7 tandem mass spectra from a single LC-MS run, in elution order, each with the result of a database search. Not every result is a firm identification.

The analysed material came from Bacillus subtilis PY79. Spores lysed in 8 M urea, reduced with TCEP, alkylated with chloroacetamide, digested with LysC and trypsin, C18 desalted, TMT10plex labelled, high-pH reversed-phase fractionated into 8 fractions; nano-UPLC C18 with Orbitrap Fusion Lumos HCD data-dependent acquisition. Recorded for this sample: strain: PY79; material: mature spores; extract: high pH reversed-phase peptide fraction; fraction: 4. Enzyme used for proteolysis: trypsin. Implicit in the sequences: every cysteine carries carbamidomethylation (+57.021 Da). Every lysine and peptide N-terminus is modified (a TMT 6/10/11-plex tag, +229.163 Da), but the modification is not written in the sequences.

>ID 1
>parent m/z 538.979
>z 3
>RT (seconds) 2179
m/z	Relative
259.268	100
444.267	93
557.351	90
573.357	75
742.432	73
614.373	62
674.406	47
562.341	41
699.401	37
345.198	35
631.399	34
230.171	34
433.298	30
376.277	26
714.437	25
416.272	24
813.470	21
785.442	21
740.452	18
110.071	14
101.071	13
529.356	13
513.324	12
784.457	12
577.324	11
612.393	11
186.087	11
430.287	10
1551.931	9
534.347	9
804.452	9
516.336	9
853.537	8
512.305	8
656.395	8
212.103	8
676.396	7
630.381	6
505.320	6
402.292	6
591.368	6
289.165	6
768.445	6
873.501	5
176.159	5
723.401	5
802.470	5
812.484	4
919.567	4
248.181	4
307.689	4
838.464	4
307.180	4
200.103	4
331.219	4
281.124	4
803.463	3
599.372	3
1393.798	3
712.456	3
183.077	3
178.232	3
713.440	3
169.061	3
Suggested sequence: no peptide assigned

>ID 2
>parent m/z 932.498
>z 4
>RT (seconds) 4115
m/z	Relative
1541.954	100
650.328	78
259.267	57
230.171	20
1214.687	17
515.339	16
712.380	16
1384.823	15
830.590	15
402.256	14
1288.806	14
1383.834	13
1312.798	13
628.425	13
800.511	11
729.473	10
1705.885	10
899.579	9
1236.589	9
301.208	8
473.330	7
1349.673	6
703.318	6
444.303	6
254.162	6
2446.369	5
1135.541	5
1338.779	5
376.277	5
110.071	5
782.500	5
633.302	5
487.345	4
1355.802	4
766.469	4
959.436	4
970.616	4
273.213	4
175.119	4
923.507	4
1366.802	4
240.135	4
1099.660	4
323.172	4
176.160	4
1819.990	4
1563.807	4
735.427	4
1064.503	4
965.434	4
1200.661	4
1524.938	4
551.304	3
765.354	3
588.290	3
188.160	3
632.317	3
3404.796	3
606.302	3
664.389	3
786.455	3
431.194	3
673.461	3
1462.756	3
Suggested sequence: unknown

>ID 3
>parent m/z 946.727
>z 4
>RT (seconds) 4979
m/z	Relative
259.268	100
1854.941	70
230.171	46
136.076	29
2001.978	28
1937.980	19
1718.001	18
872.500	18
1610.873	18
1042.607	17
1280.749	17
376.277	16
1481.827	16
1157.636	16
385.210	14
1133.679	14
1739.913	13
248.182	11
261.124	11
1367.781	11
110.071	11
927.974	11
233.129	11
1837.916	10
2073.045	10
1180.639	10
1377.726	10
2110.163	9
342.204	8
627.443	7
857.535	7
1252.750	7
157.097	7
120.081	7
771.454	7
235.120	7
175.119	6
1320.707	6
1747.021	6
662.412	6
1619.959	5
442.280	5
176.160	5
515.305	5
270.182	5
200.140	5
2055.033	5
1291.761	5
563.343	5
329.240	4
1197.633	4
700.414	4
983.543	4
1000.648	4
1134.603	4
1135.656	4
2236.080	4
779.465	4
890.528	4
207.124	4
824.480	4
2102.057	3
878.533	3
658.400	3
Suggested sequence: VADKFNFSNEEDM[Oxidation]YAAVGYN[Deamidated]GITALQVANR at M+1 [0.90]
Peak annotations: [(120.081, "imm. F"), (136.076, "imm. Y"), (157.097, "internal VG"), (175.119, "y1"), (230.171, "cleaved tag"), (329.240, "b1"), (515.305, "b3"), (700.414, "y6"), (771.454, "y7"), (872.500, "y8"), (927.974, "b12(2+)"), (1042.607, "y10"), (1133.679, "b6"), (1157.636, "y11"), (1252.750, "a7"), (1280.749, "b7"), (1320.707, "y12"), (1367.781, "b8"), (1377.726, "y13"), (1481.827, "b9"), (1610.873, "b10"), (1739.913, "b11"), (1837.916, "b12-17"), (1854.941, "b12"), (1937.980, "b13-64"), (2001.978, "b13"), (2236.080, "b15")]

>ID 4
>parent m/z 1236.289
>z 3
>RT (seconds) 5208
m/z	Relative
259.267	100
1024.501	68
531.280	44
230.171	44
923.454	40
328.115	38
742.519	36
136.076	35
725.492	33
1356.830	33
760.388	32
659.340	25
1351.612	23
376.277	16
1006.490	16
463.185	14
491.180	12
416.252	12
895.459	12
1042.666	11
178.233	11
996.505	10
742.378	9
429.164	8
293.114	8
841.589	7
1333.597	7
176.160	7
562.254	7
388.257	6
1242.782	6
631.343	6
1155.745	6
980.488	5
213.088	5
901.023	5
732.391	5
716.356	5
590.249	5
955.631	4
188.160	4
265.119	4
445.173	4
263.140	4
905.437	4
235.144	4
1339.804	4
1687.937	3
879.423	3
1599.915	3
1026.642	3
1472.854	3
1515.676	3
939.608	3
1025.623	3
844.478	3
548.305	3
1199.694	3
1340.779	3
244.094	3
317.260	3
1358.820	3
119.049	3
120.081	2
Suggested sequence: WDQTYTPDDYVYEISQDNSLSNVPLRK at M+2 [0.90] or WDQTYTPDDYVYEISQ[Deamidated]DNSLSNVPLRK at M+1 [0.05]
Deamidation and a 13C precursor both add about 1 Da.
Peak annotations for the first candidate: [(136.076, "imm. Y"), (213.088, "internal PD"), (230.171, "cleaved tag"), (235.144, "internal YV-28"), (244.094, "internal DQ"), (263.140, "internal YV"), (265.119, "internal TY"), (293.114, "internal YE"), (328.115, "internal PDD"), (376.277, "y1"), (388.257, "a1"), (416.252, "b1"), (429.164, "internal TPDD"), (445.173, "internal SQDN"), (491.180, "internal PDDY"), (531.280, "b2"), (590.249, "internal PDDYV"), (631.343, "a3"), (659.340, "b3"), (725.492, "y4-17"), (732.391, "a4"), (742.378, "b4-18"), (742.519, "y4"), (760.388, "b4"), (841.589, "y5"), (895.459, "a5"), (905.437, "b5-18"), (923.454, "b5"), (955.631, "y6"), (996.505, "a6"), (1006.490, "b6-18"), (1024.501, "b6"), (1042.666, "y7"), (1155.745, "y8"), (1242.782, "y9"), (1333.597, "b9-18"), (1339.804, "y10-17"), (1351.612, "b9"), (1356.830, "y10"), (1599.915, "y12")]

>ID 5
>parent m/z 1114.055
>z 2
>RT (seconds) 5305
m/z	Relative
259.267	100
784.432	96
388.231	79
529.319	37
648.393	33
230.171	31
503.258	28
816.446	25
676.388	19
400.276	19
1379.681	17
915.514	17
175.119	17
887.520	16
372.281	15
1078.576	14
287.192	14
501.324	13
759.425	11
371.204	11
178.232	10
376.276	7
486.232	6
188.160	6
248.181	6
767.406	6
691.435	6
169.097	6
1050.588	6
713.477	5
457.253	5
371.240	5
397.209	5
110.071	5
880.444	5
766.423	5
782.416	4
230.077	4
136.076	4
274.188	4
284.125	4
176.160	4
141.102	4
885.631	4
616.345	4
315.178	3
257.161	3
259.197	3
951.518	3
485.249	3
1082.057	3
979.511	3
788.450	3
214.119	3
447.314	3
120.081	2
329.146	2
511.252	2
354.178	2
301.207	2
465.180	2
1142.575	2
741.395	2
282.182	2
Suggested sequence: GLEFM[Oxidation]GVYWDPALN[Deamidated]NVR [0.99]
Peak annotations: [(120.081, "imm. F"), (136.076, "imm. Y"), (141.102, "internal PA-28"), (169.097, "internal PA"), (175.119, "y1"), (214.119, "internal NV"), (230.077, "internal N[Deamidated]N"), (230.171, "cleaved tag"), (257.161, "y2-17"), (259.197, "a1"), (274.188, "y2"), (282.182, "internal PAL"), (284.125, "internal DPA"), (287.192, "b1"), (329.146, "internal N[Deamidated]NV"), (371.204, "y3-17"), (372.281, "a2"), (388.231, "y3"), (397.209, "internal DPAL"), (400.276, "b2"), (465.180, "internal YWD"), (485.249, "y4-18"), (486.232, "y4-17"), (501.324, "a3"), (503.258, "y4"), (511.252, "internal PALN[Deamidated]N"), (529.319, "b3"), (616.345, "y5"), (648.393, "a4"), (676.388, "b4"), (759.425, "b5-64"), (767.406, "y7-17"), (784.432, "y7"), (816.446, "b6-64"), (880.444, "b6"), (915.514, "b7-64"), (951.518, "a7"), (979.511, "b7"), (1078.576, "b8-64"), (1082.057, "p-64(2+)"), (1142.575, "b8"), (1379.681, "b10-64")]

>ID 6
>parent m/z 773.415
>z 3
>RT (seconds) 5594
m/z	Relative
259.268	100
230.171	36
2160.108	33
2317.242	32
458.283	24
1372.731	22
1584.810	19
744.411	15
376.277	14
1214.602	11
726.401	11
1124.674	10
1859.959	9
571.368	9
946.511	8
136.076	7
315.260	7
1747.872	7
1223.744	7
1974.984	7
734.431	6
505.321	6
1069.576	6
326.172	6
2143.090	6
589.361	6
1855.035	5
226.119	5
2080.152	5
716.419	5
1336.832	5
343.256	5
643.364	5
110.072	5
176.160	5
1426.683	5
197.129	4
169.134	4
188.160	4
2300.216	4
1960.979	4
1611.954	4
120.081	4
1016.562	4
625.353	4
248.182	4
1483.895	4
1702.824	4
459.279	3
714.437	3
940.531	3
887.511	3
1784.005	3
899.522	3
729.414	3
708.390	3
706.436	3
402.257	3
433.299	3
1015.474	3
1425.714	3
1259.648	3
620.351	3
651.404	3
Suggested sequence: IDLYPDINEETLFQK with a sodium ion in place of a proton (+21.982 Da) (unlocalised) [0.90]
Peak annotations: [(120.081, "imm. F"), (136.076, "imm. Y"), (230.171, "cleaved tag"), (315.260, "a1"), (326.172, "internal PDI"), (343.256, "b1"), (376.277, "y1"), (458.283, "b2"), (571.368, "b3"), (651.404, "y3"), (706.436, "a4"), (716.419, "b4-18"), (734.431, "b4"), (946.511, "b6"), (1016.562, "y6"), (1259.648, "y8"), (1372.731, "y9"), (1584.810, "y11"), (1747.872, "y12")]

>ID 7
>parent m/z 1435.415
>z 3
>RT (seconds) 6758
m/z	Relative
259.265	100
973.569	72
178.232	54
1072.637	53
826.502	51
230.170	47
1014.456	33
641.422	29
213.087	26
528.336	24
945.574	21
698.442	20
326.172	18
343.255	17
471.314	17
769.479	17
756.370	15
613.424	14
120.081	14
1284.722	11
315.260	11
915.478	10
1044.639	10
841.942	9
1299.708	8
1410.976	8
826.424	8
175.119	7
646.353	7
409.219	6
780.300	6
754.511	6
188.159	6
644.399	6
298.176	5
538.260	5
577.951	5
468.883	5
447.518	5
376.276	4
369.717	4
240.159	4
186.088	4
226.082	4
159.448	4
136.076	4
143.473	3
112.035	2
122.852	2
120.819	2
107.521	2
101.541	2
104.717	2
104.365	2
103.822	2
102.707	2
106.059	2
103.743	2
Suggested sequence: IQGIGAGFVPDILNTEVYDEIFPVKN[Deamidated]EEAFEYAR at M+1 [0.90]
Peak annotations: [(120.081, "imm. F"), (136.076, "imm. Y"), (175.119, "y1"), (186.088, "internal QG"), (213.087, "internal PD"), (230.170, "cleaved tag"), (315.260, "a1"), (326.172, "internal PDI"), (343.255, "b1"), (409.219, "y3"), (471.314, "b2"), (528.336, "b3"), (538.260, "y4"), (613.424, "a4"), (641.422, "b4"), (698.442, "b5"), (756.370, "y6"), (769.479, "b6"), (826.502, "b7"), (841.942, "y12(2+)"), (915.478, "y13(2+)"), (945.574, "a8"), (973.569, "b8"), (1014.456, "y8"), (1044.639, "a9"), (1072.637, "b9"), (1284.722, "b11")]